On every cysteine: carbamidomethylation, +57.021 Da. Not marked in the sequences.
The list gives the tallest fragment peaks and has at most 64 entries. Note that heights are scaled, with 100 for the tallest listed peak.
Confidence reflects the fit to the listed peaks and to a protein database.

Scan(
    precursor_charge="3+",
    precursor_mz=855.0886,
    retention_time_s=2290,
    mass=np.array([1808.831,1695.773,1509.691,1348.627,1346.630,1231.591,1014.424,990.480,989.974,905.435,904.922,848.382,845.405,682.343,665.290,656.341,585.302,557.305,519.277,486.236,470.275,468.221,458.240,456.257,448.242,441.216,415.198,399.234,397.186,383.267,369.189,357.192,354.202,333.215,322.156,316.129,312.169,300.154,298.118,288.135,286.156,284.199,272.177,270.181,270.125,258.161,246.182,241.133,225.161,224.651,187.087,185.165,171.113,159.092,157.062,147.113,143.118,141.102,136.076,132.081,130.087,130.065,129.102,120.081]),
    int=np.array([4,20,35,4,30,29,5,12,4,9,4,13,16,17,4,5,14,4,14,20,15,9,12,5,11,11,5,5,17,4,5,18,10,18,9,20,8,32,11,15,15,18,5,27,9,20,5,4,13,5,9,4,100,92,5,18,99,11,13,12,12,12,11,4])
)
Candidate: GLEWVAVIWYDGSNKYYADSVK
How sure: almost certain, 99%
PTMs: none | Chemical formula: C121H171N27O35 | Theoretical neutral mass: 2562.2431 Da | Explained intensity: 82% | Backbone bonds with an ion: 17 of 21 | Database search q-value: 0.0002 | Protein's organism: Homo sapiens
Marked peaks:
ion	m/z
y1	147.11
y2	246.18
y3	333.22
y4	448.24
y5	519.28
y6	682.34
y7	845.41
y11	1231.59
y12	1346.63
y13	1509.69
y14	1695.77
y14^2	848.38
y15	1808.83
y15^2	904.92
y17^2	989.97
b2	171.11
b3	300.15
b4	486.24
b5	585.30
b6	656.34
y1-H2O	129.10
y1-NH3	130.09
b4-H2O	468.22
a2	143.12
a4	458.24
a5	557.31
int. WV-CO	258.16
int. VAV	270.18
int. AVI	284.20
int. WV	286.16
int. EW-CO	288.14
int. EW-H2O	298.12
int. EW	316.13
int. WVA	357.19
int. VAVI	383.27
int. EWV-H2O	397.19
int. EWV	415.20
int. AVIW	470.28
immonium Y	136.08
immonium W	159.09

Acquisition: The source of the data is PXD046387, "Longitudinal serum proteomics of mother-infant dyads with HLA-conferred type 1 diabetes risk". Source species: Homo sapiens. Sample details: material: serum; clinical group: HLA-conferred type 1 diabetes risk. The protease used was trypsin. Run on Q Exactive HF, fragmented with HCD.